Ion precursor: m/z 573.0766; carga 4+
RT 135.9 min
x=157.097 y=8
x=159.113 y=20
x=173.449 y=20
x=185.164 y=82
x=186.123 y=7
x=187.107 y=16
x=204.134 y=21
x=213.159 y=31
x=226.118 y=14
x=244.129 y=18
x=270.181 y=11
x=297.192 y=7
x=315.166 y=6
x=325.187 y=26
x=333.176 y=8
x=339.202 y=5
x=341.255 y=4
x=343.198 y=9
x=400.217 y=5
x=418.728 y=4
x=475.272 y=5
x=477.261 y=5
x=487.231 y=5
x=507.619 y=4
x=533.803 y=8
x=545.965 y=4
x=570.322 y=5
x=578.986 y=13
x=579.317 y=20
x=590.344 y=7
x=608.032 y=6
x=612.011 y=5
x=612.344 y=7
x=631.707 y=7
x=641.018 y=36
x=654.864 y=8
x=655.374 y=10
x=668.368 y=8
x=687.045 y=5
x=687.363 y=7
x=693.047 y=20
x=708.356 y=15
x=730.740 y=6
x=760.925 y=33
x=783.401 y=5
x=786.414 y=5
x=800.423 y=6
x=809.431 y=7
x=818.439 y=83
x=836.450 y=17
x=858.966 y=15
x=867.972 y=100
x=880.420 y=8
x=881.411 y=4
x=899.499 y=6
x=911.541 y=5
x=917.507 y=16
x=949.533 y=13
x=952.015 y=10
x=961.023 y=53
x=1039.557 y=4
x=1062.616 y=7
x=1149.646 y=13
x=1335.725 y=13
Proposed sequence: VLGVSVVDGKWSIIKEFVEGK, probability 99%
Calculated mass: 2288.2780 Da | Error: -0.3 ppm | Intensity explained: 80% | Backbone bonds with an ion: 17 of 20 | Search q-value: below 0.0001
Assignments:
| m/z | ion |
|---|---|
| 157.097 | internal GV |
| 185.164 | a2 |
| 186.123 | y2-18 |
| 187.107 | y2-17 |
| 204.134 | y2 |
| 213.159 | b2 |
| 226.118 | internal GVS-18 |
| 244.129 | internal GVS |
| 270.181 | b3 |
| 315.166 | y3-18 |
| 333.176 | y3 |
| 343.198 | internal GVSV |
| 400.217 | internal VDGK |
| 418.728 | y7(2+) |
| 475.272 | y8(2+) |
| 487.231 | internal DGKW |
| 507.619 | y13(3+) |
| 545.965 | y14(3+) |
| 578.986 | y15(3+) |
| 579.317 | y5 |
| 612.011 | y16(3+) |
| 612.344 | y16(3+)+i |
| 641.018 | y17(3+) |
| 668.368 | y11(2+) |
| 693.047 | y19(3+) |
| 708.356 | y6 |
| 730.740 | y20(3+) |
| 760.925 | y13(2+) |
| 809.431 | y14-18(2+) |
| 818.439 | y14(2+) |
| 836.450 | y7 |
| 858.966 | y15-18(2+) |
| 867.972 | y15(2+) |
| 917.507 | y16(2+) |
| 949.533 | y8 |
| 952.015 | y17-18(2+) |
| 961.023 | y17(2+) |
| 1062.616 | y9 |
| 1149.646 | y10 |
| 1335.725 | y11 |

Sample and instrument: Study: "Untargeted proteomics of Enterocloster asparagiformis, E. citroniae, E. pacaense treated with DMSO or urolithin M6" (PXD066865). Protease for the digest: trypsin. Data acquired on Orbitrap Fusion.